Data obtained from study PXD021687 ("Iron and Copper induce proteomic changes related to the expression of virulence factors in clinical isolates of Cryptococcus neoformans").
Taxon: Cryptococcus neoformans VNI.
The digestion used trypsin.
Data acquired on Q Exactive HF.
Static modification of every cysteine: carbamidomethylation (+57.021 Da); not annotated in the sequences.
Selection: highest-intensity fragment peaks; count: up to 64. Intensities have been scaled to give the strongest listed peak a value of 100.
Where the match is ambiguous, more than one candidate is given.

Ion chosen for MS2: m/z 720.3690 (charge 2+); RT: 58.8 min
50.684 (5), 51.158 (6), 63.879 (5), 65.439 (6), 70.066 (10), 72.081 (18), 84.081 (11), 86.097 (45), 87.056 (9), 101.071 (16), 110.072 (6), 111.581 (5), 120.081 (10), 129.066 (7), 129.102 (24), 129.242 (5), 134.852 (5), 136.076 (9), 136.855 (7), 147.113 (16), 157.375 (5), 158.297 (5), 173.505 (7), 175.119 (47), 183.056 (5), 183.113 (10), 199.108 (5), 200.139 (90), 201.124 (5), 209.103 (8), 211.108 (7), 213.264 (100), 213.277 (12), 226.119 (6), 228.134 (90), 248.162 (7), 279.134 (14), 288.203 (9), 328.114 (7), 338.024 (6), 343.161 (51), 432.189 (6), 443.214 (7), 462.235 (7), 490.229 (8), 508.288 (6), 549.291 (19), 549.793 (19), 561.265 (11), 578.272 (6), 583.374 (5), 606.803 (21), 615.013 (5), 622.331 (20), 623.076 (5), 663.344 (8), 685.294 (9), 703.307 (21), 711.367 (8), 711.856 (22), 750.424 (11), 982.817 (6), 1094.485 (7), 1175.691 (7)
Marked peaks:
y1 +R 175.119
y2 +I 288.203
y4 +GY 508.288
y5 +N 622.331
y6 +K 750.424
y9²⁺ +FAE 549.291
y10²⁺ +D 606.803
y11²⁺ +L 663.344
b2 +NL 228.134
b3 +D 343.161
b4 +F 490.229
b5 +A 561.265
b2-NH3 211.108
a1 87.056
a2 200.139
a4 462.235
prec-H2O²⁺ 711.367
prec-NH3²⁺ 711.856
imm(K-NH3) 84.081
imm(L/I) 86.097
imm(F) 120.081
imm(Y) 136.076
y9²⁺ isotope 549.793
Interpretation: NLDFAEKNGYIR
Certainty: very high, 99%
Not ruled out: none found
Elemental formula: C64H98N18O20
Mass error: +2.1 ppm
Matched intensity: 56%
Cleavages seen: 10 of 11
Protein: Large subunit ribosomal protein L8 (CNAG_05232, J9VJ71)
Taxon: Cryptococcus neoformans
Order not fixed by the main ion series: G9-Y10